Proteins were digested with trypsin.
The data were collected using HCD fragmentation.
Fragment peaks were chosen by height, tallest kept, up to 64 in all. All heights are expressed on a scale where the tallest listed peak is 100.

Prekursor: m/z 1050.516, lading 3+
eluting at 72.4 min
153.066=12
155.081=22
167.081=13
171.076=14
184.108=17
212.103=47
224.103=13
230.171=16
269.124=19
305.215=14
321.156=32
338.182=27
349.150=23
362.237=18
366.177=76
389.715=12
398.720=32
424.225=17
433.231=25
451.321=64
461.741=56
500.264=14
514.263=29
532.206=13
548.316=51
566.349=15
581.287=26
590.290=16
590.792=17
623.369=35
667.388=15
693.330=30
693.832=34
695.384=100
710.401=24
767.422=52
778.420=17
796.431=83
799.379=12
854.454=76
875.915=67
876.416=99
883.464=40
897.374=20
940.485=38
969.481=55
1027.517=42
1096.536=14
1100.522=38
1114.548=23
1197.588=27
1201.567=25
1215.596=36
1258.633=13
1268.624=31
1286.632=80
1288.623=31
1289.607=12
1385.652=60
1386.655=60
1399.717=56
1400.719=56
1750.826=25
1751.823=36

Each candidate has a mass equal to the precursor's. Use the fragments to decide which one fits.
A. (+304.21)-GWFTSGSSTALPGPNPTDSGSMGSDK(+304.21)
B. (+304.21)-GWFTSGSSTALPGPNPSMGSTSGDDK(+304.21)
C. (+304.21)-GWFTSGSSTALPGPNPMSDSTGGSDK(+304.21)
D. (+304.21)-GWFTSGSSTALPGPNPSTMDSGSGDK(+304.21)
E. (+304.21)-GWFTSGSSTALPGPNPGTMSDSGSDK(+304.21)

Choose D, (+304.21)-GWFTSGSSTALPGPNPSTMDSGSGDK(+304.21). b and y ions matched: 19 for A, 19 for B, 20 for C, 24 for D and 19 for E.

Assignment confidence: 99%
Peak annotations:
| m/z | ion |
|---|---|
| 155.081 | PG internal |
| 184.108 | PN-CO internal |
| 212.103 | PN internal |
| 269.124 | GPN internal |
| 305.215 | tag ion |
| 362.237 | b1 |
| 366.177 | PGPN internal |
| 451.321 | y1 |
| 532.206 | PSTMD internal |
| 548.316 | b2 |
| 566.349 | y2 |
| 623.369 | y3 |
| 667.388 | a3 |
| 693.330 | y11++ |
| 693.832 | y11++ isotope |
| 695.384 | b3 |
| 710.401 | y4 |
| 767.422 | y5 |
| 778.420 | b4-H2O |
| 796.431 | b4 |
| 854.454 | y6 |
| 875.915 | y15++ |
| 876.416 | y15++ isotope |
| 883.464 | b5 |
| 940.485 | b6 |
| 969.481 | y7 |
| 1027.517 | b7 |
| 1096.536 | b8-H2O |
| 1100.522 | y8 |
| 1114.548 | b8 |
| 1197.588 | b9-H2O |
| 1201.567 | y9 |
| 1215.596 | b9 |
| 1258.633 | a10 |
| 1268.624 | b10-H2O |
| 1286.632 | b10 |
| 1385.652 | y11 |
| 1386.655 | y11 isotope |
| 1399.717 | b11 |
| 1400.719 | b11 isotope |
| 1750.826 | y15 |
| 1751.823 | y15 isotope |